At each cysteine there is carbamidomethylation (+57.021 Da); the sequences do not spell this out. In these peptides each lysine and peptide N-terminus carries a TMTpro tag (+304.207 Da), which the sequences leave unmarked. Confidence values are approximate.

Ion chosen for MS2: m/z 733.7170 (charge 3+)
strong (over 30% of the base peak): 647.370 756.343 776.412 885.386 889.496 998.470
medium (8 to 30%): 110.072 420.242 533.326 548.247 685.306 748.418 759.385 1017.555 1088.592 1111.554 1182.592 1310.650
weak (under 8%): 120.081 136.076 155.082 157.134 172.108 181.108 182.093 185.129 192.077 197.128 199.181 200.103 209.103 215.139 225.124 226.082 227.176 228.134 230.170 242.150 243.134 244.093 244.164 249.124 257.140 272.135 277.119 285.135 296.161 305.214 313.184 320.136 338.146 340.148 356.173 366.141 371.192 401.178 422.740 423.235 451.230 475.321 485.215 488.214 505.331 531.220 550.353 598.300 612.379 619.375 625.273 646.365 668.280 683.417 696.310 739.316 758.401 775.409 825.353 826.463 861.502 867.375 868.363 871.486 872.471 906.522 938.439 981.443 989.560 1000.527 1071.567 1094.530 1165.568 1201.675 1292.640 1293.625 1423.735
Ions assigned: 272.135: y2+ +N[-17.0265]R, 401.178: y3+ +E, 548.247: y4+ +F, 685.306: y5+ +H, 756.343: y6+ +A, 885.386: y7+ +E, 998.470: y8+ +I, 1111.554: y9+ +L, 1182.592: y10+ +A, 1310.650: y11+ +Q, 1423.735: y12+ +L, 420.242: b1+ +D, 533.326: b2+ +L, 647.370: b3+ +N, 776.412: b4+ +E, 889.496: b5+ +L, 1017.555: b6+ +Q, 1088.592: b7+ +A, 1201.675: b8+ +L, 531.220: y4-NH3+, 668.280: y5-NH3+, 739.316: y6-NH3+, 867.375: y7-H2O+, 868.363: y7-NH3+, 981.443: y8-NH3+, 1094.530: y9-NH3+, 1165.568: y10-NH3+, 1292.640: y11-H2O+, 1293.625: y11-NH3+, 758.401: b4-H2O+, 759.385: b4-NH3+, 871.486: b5-H2O+, 872.471: b5-NH3+, 1000.527: b6-NH3+, 1071.567: b7-NH3+, 505.331: a2+, 619.375: a3+, 748.418: a4+, 861.502: a5+, 989.560: a6+, 157.134: internal AL-CO, 172.108: internal QA-CO, 181.108: internal AH-CO, 185.129: internal AL, 199.181: internal LI-CO, 200.103: internal QA, 209.103: internal AH, 215.139: internal EL-CO, 225.124: internal EL-H2O, 226.082: internal NE-H2O, 227.176: internal LI, 228.134: internal LN, 242.150: internal LQ, 243.134: internal EL, 244.093: internal NE, 249.124: internal FE-CO, 257.140: internal HF-CO, 277.119: internal FE, 285.135: internal HF, 320.136: internal EAH-H2O, 338.146: internal EAH, 356.173: internal AHF, 371.192: internal ELQ, 451.230: internal IEAH, 485.215: internal EAHF, 110.072: immonium H, 120.081: immonium F, 305.214: cleaved tag
Sequence: DLNELQALIEAHFEN[-17.0265]R (medium)

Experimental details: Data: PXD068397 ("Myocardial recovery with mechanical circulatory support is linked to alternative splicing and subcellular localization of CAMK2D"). Species: Homo sapiens. For digestion, trypsin was used. Tandem mass spectra were obtained on Q Exactive HF-X. Fragments with a clear isotope pattern were recalculated as singly charged ions.